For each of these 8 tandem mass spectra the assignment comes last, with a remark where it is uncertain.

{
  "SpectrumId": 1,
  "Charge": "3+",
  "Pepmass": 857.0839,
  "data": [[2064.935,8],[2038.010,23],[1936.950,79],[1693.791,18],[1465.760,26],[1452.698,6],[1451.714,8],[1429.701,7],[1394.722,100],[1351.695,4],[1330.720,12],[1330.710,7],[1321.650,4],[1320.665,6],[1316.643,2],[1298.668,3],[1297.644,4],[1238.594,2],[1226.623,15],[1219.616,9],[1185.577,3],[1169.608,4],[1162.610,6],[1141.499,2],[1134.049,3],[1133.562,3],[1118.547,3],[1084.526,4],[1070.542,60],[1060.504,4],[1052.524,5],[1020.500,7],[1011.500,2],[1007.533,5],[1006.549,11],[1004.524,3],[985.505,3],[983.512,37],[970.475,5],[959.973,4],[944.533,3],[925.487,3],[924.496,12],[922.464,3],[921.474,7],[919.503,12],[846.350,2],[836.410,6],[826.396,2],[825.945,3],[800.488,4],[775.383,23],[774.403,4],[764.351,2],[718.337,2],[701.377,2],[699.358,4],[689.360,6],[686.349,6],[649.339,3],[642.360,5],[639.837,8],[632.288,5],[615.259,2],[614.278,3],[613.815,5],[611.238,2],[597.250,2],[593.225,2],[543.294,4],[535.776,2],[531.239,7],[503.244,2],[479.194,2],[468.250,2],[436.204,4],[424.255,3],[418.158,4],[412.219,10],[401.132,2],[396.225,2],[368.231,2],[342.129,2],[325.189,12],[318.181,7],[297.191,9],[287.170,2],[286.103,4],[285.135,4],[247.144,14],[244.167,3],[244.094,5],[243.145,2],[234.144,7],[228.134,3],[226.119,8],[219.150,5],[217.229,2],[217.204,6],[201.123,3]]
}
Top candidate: SSENLTPTSSIMTTNTKPEISDSK via the M+1 peak 90%
What each peak is: 1936.95 -> y18 | 2038.01 -> y19 | 775.38 -> y7 | 1219.62 -> y11 | 1451.71 -> y13 | 234.14 -> y2 | 531.24 -> b5 | 1320.67 -> y12 | 632.29 -> b6 | 436.20 -> y4 | 418.16 -> b4 | 959.97 -> y18-H2O 2+ | 286.10 -> b3-H2O | 614.28 -> b6-H2O | 1004.52 -> y9 | 503.24 -> a5 | 615.26 -> b6-NH3 | 401.13 -> b4-NH3

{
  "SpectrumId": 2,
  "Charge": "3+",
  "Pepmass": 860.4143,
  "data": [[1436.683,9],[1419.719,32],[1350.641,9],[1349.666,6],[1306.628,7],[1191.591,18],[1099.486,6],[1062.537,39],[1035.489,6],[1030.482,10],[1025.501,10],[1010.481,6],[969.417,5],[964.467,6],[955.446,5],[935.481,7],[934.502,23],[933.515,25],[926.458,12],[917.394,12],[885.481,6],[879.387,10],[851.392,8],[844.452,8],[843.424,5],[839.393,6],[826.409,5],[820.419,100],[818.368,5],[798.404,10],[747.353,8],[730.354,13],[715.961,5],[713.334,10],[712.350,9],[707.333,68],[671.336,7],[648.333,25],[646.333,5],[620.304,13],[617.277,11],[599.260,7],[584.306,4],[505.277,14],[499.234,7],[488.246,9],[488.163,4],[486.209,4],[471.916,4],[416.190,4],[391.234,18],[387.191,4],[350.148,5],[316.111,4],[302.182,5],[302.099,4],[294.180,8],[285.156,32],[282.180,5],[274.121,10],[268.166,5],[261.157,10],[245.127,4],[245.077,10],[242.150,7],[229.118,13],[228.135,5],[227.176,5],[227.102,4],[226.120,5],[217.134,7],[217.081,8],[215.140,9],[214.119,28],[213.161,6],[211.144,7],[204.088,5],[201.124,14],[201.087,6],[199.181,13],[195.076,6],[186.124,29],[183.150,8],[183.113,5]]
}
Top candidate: NVAMNSIIN(deam)GQSGTEEIISDNPFK 85%
What each peak is: 820.42 -> y7 | 707.33 -> y6 | 1062.54 -> y9 | 285.16 -> b3 | 186.12 -> a2 | 214.12 -> b2 | 933.52 -> y8 | 1191.59 -> y10 | 391.23 -> y3 | 505.28 -> y4 | 201.12 -> int(SI) | 229.12 -> int(IN(deam)) | 730.35 -> b7 | 620.30 -> y5 | 199.18 -> int(II-CO) | 617.28 -> b6 | 1025.50 -> y19 2+ | 713.33 -> b7-NH3 | 712.35 -> b7-H2O | 1436.68 -> y13 | 488.25 -> y4-NH3 | 294.18 -> y2 | 217.13 -> int(PF-CO) | 599.26 -> b6-H2O | 1349.67 -> y12 | 227.18 -> int(II) | 843.42 -> b8 | 183.11 -> int(SI-H2O) | 826.41 -> b8-NH3 | 416.19 -> b4 | 245.13 -> int(PF)

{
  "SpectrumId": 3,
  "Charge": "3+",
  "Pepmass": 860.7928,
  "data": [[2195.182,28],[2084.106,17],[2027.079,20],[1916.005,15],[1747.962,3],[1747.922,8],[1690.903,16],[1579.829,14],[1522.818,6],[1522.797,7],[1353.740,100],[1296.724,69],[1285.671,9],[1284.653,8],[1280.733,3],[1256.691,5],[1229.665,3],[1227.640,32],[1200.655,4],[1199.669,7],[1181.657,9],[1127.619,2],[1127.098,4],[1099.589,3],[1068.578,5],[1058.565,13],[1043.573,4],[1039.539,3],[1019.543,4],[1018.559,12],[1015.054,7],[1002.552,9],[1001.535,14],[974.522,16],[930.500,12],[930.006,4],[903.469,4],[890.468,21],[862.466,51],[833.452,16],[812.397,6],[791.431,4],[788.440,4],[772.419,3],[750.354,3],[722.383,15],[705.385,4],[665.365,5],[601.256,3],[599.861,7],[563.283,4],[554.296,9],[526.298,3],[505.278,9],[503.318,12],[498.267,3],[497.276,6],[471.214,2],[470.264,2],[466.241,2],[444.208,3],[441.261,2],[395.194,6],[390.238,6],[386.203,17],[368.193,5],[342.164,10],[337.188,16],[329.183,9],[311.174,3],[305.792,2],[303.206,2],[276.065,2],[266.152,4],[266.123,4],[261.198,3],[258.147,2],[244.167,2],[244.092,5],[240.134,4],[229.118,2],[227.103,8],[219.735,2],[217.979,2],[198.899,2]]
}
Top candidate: K(cam)AEPAPAPAPAPEPPKADAVDLSGVK 40% or (cam)-KAEPAPAPAPAPEPPKADAVDLSGVK 30%
The fragments leave the site open.
What each peak is (first sequence): 1296.72 -> y13 | 2195.18 -> y23 | 890.47 -> b9 | 2027.08 -> y21 | 386.20 -> b3 | 337.19 -> int(PAPA) | 1690.90 -> y17 | 974.52 -> y10 | 722.38 -> b7 | 1058.57 -> b11 | 503.32 -> y5 | 1181.66 -> y12-H2O | 554.30 -> b5 | 505.28 -> int(PAPAPA) | 1284.65 -> b13 | 1199.67 -> y12 | 390.24 -> y4 | 1522.82 -> y15 | 395.19 -> int(EPAP) | 368.19 -> b3-H2O | 266.15 -> int(PAP) | 788.44 -> y8 | 240.13 -> b2-NH3 | 903.47 -> y9 | 930.01 -> y19 2+ | 563.28 -> int(PAPAPE) | 1039.54 -> b21 2+ | 526.30 -> a5 | 303.21 -> y3 | 258.15 -> int(LSG)

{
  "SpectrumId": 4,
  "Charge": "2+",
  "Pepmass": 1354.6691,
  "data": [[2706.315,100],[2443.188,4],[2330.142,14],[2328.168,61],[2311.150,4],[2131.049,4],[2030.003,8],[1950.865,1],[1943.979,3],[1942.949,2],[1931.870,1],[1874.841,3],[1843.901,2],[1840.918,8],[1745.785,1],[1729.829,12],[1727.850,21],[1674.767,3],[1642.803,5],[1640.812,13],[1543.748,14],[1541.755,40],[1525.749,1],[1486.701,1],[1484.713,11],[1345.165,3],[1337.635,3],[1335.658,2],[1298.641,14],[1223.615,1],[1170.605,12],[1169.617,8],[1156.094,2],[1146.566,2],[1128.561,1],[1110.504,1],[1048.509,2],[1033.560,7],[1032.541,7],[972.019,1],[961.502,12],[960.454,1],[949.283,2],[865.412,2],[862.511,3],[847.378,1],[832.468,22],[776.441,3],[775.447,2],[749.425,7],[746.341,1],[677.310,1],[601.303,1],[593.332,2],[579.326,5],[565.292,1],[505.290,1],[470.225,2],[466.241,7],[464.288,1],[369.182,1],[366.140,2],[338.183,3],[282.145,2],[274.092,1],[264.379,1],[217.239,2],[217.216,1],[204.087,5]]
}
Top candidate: VYDPTTSTLSVGWEHAEGPVIQYR via the M+3 peak 99%
What each peak is: 2328.17 -> y21 | 1541.76 -> y13 | 832.47 -> y7 | 1727.85 -> y15 | 1298.64 -> y11 | 1640.81 -> y14 | 961.50 -> y8 | 1484.71 -> y12 | 1169.62 -> y10 | 1840.92 -> y16 | 1032.54 -> y9 | 466.24 -> y3 | 579.33 -> y4 | 2443.19 -> y22 | 2311.15 -> y21-NH3 | 338.18 -> y2 | 1146.57 -> b11-H2O | 1156.09 -> y21-NH3 2+ | 775.45 -> y6 | 960.45 -> b9-H2O | 677.31 -> b6 | 746.34 -> b7-H2O | 847.38 -> b8-H2O

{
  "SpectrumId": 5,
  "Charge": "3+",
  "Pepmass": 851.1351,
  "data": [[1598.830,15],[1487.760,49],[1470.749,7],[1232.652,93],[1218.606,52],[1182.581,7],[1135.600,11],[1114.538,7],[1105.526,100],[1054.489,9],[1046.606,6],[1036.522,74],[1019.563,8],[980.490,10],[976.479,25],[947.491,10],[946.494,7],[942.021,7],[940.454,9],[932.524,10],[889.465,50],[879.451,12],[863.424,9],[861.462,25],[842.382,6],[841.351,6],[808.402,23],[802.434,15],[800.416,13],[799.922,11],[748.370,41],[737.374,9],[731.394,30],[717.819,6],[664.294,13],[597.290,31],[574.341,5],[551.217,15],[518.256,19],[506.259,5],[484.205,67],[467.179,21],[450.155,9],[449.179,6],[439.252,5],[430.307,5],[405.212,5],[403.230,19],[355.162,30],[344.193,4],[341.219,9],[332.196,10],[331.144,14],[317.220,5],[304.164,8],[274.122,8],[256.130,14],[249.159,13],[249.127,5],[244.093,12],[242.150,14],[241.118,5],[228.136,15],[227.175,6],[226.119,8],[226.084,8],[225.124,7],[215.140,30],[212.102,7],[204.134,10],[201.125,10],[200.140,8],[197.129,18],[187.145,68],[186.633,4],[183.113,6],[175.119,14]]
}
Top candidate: LYQTLLFALPGTPVFSAGDELGLK via the M+1 peak 90%
What each peak is: 1232.65 -> y12 | 1036.52 -> y10 | 889.47 -> y9 | 1487.76 -> y15 | 731.39 -> y7 | 802.43 -> y8 | 256.13 -> int(PGT) | 249.16 -> a2 | 244.09 -> int(AGD) | 1135.60 -> y11 | 932.52 -> b8-H2O | 332.20 -> int(LFA) | 1470.75 -> y15-NH3 | 1046.61 -> b9-NH3 | 405.21 -> b3 | 430.31 -> y4 | 317.22 -> y3 | 506.26 -> b4

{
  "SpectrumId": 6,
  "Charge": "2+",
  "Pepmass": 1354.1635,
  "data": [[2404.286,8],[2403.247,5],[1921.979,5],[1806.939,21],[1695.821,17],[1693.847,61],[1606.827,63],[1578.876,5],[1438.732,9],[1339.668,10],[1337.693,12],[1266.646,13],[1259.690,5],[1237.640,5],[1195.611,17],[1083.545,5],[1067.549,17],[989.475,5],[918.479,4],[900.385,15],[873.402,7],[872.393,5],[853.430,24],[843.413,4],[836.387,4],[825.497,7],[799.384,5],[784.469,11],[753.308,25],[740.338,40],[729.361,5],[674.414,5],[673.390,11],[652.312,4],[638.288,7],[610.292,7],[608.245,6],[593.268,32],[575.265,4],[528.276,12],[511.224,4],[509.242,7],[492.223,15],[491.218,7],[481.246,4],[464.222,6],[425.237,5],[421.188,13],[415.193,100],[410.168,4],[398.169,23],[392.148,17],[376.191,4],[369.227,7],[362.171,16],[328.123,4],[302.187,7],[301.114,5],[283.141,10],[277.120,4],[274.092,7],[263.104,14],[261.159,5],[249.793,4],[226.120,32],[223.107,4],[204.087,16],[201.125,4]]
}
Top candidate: FDVFEDFISPATAAQTLLFTAC(cam)NK via the M+1 peak 99%
What each peak is: 1606.83 -> y15 | 1693.85 -> y16 | 740.34 -> y6 | 593.27 -> y5 | 753.31 -> b6 | 853.43 -> y7 | 1806.94 -> y17 | 392.15 -> int(FED) | 1195.61 -> y10 | 1067.55 -> y9 | 362.17 -> b3 | 492.22 -> y4 | 900.39 -> b7 | 263.10 -> b2 | 421.19 -> y3 | 1266.65 -> y11 | 1337.69 -> y12 | 1438.73 -> y13 | 638.29 -> b5 | 509.24 -> b4 | 261.16 -> y2 | 481.25 -> a4 | 277.12 -> int(FE) | 836.39 -> y7-NH3 | 575.27 -> y5-H2O | 201.13 -> int(IS)

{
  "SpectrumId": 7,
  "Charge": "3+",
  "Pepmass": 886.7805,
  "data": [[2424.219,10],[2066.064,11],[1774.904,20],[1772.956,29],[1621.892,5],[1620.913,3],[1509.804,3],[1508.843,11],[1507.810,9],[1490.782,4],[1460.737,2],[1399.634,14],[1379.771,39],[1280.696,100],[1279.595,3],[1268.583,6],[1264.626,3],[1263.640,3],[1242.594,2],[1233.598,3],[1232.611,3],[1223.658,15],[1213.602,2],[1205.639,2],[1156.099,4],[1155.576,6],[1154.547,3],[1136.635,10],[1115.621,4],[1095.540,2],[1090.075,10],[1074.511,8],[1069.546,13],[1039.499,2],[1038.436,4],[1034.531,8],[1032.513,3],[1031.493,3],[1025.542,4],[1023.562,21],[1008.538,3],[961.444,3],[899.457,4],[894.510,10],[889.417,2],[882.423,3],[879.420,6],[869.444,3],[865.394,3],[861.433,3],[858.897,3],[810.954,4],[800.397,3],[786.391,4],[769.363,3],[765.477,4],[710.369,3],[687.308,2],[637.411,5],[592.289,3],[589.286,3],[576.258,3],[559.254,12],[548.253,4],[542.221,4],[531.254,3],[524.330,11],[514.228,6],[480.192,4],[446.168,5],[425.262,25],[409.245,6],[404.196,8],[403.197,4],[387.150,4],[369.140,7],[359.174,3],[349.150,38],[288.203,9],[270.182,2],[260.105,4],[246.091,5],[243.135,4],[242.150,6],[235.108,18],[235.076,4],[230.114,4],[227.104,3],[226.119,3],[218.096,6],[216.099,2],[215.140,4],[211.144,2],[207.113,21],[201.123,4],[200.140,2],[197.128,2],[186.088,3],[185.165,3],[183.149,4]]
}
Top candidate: YANMLN(-nh3)GYQLQVGSLEEQLVHLR 50% or YANMLNGYQ(-nh3)LQVGSLEEQLVHLR 20%
The fragments leave the site open.
What each peak is (first sequence): 1280.70 -> y11 | 1379.77 -> y12 | 349.15 -> b3 | 425.26 -> y3 | 207.11 -> a2 | 1023.56 -> y8 | 235.11 -> b2 | 1223.66 -> y10 | 524.33 -> y4 | 2066.06 -> y18 | 1090.08 -> y19 2+ | 1136.64 -> y9 | 894.51 -> y7 | 2424.22 -> y21 | 1507.81 -> y13 | 288.20 -> y2 | 369.14 -> int(EEQ-H2O) | 218.10 -> int(NM-CO) | 242.15 -> int(QL) | 637.41 -> y5 | 246.09 -> int(NM) | 446.17 -> int(N(-nh3)GYQ) | 215.14 -> int(LE-CO) | 243.14 -> int(LE) | 810.95 -> y14 2+ | 201.12 -> int(SL) | 387.15 -> int(EEQ) | 1490.78 -> y13-NH3 | 765.48 -> y6 | 1038.44 -> b9 | 480.19 -> b4 | 186.09 -> int(AN) | 576.26 -> b5-NH3 | 1233.60 -> b22-H2O 2+ | 1620.91 -> y14 | 359.17 -> int(NML) | 1279.60 -> b11 | 1242.59 -> b22 2+

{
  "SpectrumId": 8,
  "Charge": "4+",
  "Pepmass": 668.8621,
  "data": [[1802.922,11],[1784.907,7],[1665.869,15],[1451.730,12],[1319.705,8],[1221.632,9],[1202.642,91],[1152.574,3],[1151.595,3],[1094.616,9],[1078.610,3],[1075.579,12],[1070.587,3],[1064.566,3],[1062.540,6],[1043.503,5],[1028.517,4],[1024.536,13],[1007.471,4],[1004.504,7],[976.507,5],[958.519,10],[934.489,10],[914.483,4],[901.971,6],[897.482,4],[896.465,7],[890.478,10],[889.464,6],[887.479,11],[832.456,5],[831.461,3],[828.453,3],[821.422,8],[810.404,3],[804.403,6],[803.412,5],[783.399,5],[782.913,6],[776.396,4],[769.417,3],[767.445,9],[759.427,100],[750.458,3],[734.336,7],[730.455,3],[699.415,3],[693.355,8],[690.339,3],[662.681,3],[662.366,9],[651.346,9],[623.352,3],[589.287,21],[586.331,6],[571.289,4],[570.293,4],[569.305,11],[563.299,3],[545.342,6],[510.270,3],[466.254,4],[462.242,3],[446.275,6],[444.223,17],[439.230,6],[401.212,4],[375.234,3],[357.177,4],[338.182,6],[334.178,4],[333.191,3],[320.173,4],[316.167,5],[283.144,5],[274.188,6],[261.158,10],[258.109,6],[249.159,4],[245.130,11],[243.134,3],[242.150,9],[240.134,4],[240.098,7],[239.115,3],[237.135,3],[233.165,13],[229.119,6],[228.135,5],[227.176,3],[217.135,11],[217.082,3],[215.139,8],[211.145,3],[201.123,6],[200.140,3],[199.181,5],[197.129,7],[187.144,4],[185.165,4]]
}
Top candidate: AK(cam)GSPAVVEQYLGIPFAQPPVGPHR 30% or (cam)-AKGSPAVVEQYLGIPFAQPPVGPHR 10%
The fragments leave the site open.
What each peak is (first sequence): 759.43 -> y7 | 1202.64 -> y11 | 444.22 -> int(PFAQ) | 1024.54 -> b10 | 887.48 -> y8 | 569.31 -> b6 | 958.52 -> y9 | 662.37 -> y6 | 767.45 -> b8 | 651.35 -> b7-NH3 | 316.17 -> int(PFA) | 401.21 -> b4 | 240.13 -> b2-NH3 | 320.17 -> y9 3+ | 466.25 -> y4 | 357.18 -> int(VEQ)

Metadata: The sample was obtained from Danio rerio. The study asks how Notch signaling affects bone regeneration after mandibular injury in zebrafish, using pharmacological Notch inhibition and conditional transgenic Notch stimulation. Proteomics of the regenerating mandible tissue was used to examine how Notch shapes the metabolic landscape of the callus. Homogenized mandible tissue protein (200 µg) digested by FASP with LysC and trypsin, C18 desalted; nanoUPLC 180 min reversed-phase gradient on Q Exactive HF, positive ESI, Top15 data-dependent HCD. Cleaved with trypsin. Mass spectrometer: Q Exactive HF. Processing: isotope clusters collapsed and converted to charge 1; other peaks left as measured.